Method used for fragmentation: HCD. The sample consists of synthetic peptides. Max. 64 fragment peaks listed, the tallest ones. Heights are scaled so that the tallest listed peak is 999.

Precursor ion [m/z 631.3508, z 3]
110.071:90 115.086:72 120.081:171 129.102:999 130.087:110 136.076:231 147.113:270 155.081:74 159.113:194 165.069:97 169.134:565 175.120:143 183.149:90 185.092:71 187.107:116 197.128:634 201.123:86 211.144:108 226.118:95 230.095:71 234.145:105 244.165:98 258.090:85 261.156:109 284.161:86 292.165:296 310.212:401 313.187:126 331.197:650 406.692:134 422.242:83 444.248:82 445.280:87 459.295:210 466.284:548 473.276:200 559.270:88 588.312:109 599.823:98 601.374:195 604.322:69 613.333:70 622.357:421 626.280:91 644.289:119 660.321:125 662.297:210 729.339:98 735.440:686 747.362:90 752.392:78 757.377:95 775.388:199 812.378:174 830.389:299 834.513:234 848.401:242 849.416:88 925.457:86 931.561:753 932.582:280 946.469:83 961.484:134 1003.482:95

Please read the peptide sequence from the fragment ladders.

The neutral mass of the precursor (m/z 631.3508, 3+) is 1891.031 Da.

The y series is read from the C-terminus and starts from water plus a proton (19.018):
y1 147.113: +128.095 = K
y2 234.145: +87.032 = S
y3 331.197: +97.052 = P
y4 459.295: +128.098 = K
y5 622.357: +163.062 = Y
y6 735.440: +113.083 = L/I
y7 834.513: +99.073 = V
y8 931.561: +97.048 = P
Mass difference, last y ion to MH+: 960.48 = residues not identified by this step

In the b series, reading runs from the N-terminus and begins at a proton (1.007):
b2 187.107: +186.100 = tentatively S + V, order unknown
b4 444.248: +257.141 = tentatively E + K, or R + T, order unknown
b5 559.270: +115.022 = D
b6 660.321: +101.051 = T
b8 848.401: +188.080 = tentatively G + M, or S + T, order unknown
b9 961.484: +113.083 = L/I

Result: (186.100 Da)(257.141 Da)DT(188.080 Da)LPVLYKPSK, incomplete where a mass is shown. Mass does not tell L from I, so L stands for either.

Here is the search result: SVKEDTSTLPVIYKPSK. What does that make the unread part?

- SV: calculated 186.100, observed 186.100
- KE: calculated 257.138, observed 257.141
- ST: calculated 188.080, observed 188.080
Peptide mass: 1891.030 Da (calculated).

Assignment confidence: very high
Assignments: 129.102 y1-H2O, 130.087 y1-NH3, 136.076 imm(Y), 147.113 y1, 159.113 a2, 169.134 PV-CO internal, 183.149 LP-CO internal, 185.092 PS internal, 187.107 b2, 197.128 PV internal, 211.144 LP internal, 234.145 y2, 292.165 YK internal, 310.212 LPV internal, 313.187 y3-H2O, 331.197 y3, 444.248 b4, 459.295 y4, 466.284 y8++, 473.276 PVIY internal, 559.270 b5, 601.374 PVIYK internal, 622.357 y5, 660.321 b6, 729.339 b7-H2O, 735.440 y6, 830.389 b8-H2O, 834.513 y7, 848.401 b8, 931.561 y8, 961.484 b9